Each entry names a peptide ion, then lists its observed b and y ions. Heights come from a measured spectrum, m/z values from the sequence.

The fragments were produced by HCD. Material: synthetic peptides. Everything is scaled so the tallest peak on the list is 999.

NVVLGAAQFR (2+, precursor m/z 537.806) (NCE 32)
175.119 207 y1
214.119 830 b2
313.187 536 b3
322.187 35 y2
381.716 18 y7++
426.271 23 b4
450.246 60 y3
521.283 101 y4
592.320 115 y5
649.342 999 y6
762.426 982 y7
861.494 877 y8

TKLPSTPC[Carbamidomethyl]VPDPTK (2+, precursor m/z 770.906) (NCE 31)
147.113 64 y1
230.150 425 b2
248.160 34 y2
343.234 505 b3
345.213 318 y3
457.226 40 y8++
460.240 12 y4
507.750 14 y9++
557.293 278 y5
599.792 162 y11++
628.366 54 b6
656.334 129 y12++
816.392 28 y7
913.445 359 y8
984.518 16 b9
1014.492 73 y9
1101.525 90 y10
1196.598 69 b11
1198.577 999 y11
1311.661 138 y12

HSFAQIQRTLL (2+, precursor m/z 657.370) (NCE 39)
132.102 20 y1
225.098 999 b2
245.186 22 y2
346.234 8 y3
372.167 109 b3
436.272 7 y7++
443.204 68 b4
484.757 34 b8++
502.335 88 y4
535.281 23 b9++
571.262 69 b5
591.823 36 b10++
630.393 139 y5
684.346 24 b6
743.477 148 y6
812.405 8 b7
871.536 153 y7
942.573 280 y8
1089.641 440 y9
1176.674 574 y10

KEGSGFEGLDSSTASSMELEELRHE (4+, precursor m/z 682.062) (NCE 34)
148.060 269 y1
258.145 69 b2
285.119 361 y2
315.166 72 b3
342.177 20 y5++
368.169 77 b7++
396.680 92 b8++
402.198 83 b4
406.698 33 y6++
441.220 348 y3
453.222 49 b9++
459.220 193 b5
463.241 70 y7++
510.735 45 b10++
511.240 27 y13+++
527.762 51 y8++
554.305 286 y4
593.282 140 y9++
606.288 450 b6
636.798 205 y10++
648.291 44 b13++
680.314 437 y11++
683.347 349 y5
715.833 413 y12++
735.331 302 b7
756.343 45 y20+++
766.357 370 y13++
775.350 78 y21+++
792.352 999 b8
809.872 222 y14++
812.390 480 y6
853.388 210 y15++
905.436 181 b9
910.902 246 y16++
925.474 369 y7
995.955 36 y18++
1020.463 137 b10
1054.516 269 y8
1107.495 28 b11
1185.557 134 y9
1272.589 117 y10
1359.621 122 y11

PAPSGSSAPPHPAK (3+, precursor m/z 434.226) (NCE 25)
147.113 83 y1
169.097 286 b2
315.203 271 y3
323.687 860 y6++
359.206 102 y7++
410.203 96 b5
452.262 60 y4
474.749 57 y10++
497.235 63 b6
518.265 101 y11++
549.314 280 y5
566.791 655 y12++
584.267 250 b7
602.309 176 y13++
646.367 999 y6
655.305 178 b8
717.404 73 y7
1035.522 45 y11

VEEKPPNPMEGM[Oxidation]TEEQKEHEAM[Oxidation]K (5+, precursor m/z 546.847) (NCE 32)
147.113 470 y1
229.118 970 b2
294.148 151 y2
365.185 273 y3
397.706 187 b7++
444.716 137 y7++
446.232 158 b8++
459.210 374 y11+++
494.228 197 y4
511.752 131 b9++
573.266 540 y9++
631.287 210 y5
637.788 398 y10++
646.274 999 y16+++
688.312 893 y11++
748.991 349 y19+++
760.329 292 y6
790.340 344 y13++
794.404 430 b7
854.861 442 y14++
920.382 212 y15++
968.908 201 y16++